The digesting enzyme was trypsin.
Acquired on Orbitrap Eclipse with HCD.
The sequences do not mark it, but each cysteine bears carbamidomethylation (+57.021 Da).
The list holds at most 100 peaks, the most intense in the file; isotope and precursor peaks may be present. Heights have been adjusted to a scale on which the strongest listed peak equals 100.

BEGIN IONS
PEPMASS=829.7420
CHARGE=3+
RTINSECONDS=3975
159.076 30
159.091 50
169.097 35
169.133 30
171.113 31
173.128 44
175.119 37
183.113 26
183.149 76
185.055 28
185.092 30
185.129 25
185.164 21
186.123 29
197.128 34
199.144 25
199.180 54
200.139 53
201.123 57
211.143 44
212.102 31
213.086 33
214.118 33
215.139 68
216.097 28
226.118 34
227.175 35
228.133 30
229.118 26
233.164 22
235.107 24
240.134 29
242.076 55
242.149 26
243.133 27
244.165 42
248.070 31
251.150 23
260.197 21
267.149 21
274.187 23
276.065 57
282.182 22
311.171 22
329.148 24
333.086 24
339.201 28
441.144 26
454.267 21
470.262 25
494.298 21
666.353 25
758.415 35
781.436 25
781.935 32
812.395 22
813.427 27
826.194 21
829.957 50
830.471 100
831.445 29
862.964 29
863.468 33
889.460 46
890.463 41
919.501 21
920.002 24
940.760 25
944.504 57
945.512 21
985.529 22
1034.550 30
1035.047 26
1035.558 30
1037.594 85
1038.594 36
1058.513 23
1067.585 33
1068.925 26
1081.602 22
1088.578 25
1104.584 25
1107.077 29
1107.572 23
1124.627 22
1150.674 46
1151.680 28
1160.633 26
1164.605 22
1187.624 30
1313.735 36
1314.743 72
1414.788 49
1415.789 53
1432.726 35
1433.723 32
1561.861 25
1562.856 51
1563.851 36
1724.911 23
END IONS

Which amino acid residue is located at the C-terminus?
Lysine, written K.

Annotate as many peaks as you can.
248.070	a2
260.197	y2
276.065	b2
333.086	b3
494.298	y4
781.436	y13++
781.935	y13++ M+1
862.964	y14++
863.468	y14++ M+1
919.501	y15++
920.002	y15++ M+1
1034.550	y17++
1035.047	y17++ M+1
1037.594	y9
1038.594	y9 M+1
1150.674	y10
1151.680	y10 M+1
1313.735	y11
1414.788	y12
1415.789	y12 M+1
1561.861	y13
1724.911	y14

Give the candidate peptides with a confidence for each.
DCGSTELYFTYLSTNKLFSLK
Reliability: 0.99
Other candidates: none

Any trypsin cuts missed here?
The count is 1, after K16.